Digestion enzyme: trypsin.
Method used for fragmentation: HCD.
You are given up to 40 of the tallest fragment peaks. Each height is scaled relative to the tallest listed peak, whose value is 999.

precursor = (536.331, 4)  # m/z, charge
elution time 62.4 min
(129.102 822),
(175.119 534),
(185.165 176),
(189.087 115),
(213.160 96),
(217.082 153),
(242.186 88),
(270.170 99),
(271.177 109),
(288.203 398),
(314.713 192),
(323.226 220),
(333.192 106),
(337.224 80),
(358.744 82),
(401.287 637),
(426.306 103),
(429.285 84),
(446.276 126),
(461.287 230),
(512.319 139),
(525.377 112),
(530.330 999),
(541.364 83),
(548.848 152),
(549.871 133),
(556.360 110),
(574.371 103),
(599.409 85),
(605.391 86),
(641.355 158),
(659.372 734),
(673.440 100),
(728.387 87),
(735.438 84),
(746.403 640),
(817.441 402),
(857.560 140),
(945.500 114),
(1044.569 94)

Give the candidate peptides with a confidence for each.
1. KGFKLVALKLVQASEELLR 99%

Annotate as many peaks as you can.
175.119: y_1+ +R; 288.203: y_2+ +L; 401.287: y_3+ +L; 530.330: y_4+ +E; 659.372: y_5+ +E; 746.403: y_6+ +S; 817.441: y_7+ +A; 945.500: y_8+ +Q; 1044.569: y_9+ +V; 735.438: y_13++; 333.192: b_3+ +KGF; 461.287: b_4+ +K; 574.371: b_5+ +L; 673.440: b_6+ +V; 337.224: b_6++; 857.560: b_8+ +AL; 429.285: b_8++; 549.871: b_10++ +KL; 599.409: b_11++ +V; 271.177: y_2-NH3+; 512.319: y_4-H2O+; 641.355: y_5-H2O+; 728.387: y_6-H2O+; 556.360: b_5-H2O+; 541.364: b_10-NH3++; 185.165: int. LV-CO; 189.087: int. SE-CO; 213.160: int. LV; 217.082: int. SE; 242.186: int. KL; 426.306: int. ALKL; 446.276: int. GFKL

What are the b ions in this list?
b3, b4, b5, b6, b8, b10 and b11.

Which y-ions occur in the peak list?
y1, y2, y3, y4, y5, y6, y7, y8, y9 and y13.

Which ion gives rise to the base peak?
That's y_4+ at m/z 530.330, in other words the last 4 residues (ELLR), charge 1+.

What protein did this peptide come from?
Nucleoside diphosphate kinase 3 (NME3, Q13232), residues 48 to 66.